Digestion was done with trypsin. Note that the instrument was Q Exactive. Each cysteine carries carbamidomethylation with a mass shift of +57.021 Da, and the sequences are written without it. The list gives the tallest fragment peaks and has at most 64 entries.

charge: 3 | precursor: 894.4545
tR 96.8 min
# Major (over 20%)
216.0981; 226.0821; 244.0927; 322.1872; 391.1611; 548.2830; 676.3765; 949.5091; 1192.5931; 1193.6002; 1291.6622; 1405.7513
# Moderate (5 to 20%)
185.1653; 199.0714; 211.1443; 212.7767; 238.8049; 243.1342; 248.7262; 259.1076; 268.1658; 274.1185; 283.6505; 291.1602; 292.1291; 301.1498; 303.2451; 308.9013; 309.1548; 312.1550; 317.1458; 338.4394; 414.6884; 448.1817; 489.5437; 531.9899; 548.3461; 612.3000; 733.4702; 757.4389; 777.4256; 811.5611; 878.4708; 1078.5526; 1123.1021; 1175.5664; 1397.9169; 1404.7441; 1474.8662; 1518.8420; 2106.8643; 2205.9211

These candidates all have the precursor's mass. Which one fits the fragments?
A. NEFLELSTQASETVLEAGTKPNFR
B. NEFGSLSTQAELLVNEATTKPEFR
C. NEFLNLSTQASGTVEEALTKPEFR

Option B. Number of matched b and y ions: 3 for A, 13 for B and 6 for C.

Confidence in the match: 0.99
Assignments: a2 at 216.10 | b2-H2O at 226.08 | internal-EL at 243.13 | b2 at 244.09 | internal-FGS-H2O at 274.12 | internal-FGS at 292.13 | internal-TQA at 301.15 | internal-STQ at 317.15 | y2 at 322.19 | b3 at 391.16 | b4 at 448.18 | y4 at 548.28 | y5 at 676.38 | y6 at 777.43 | y7 at 878.47 | y8 at 949.51 | y9 at 1078.55 | y10-NH3 at 1175.57 | y10 at 1192.59 | y10 M+1 at 1193.60 | y11 at 1291.66 | y12 at 1404.74 | y12 M+1 at 1405.75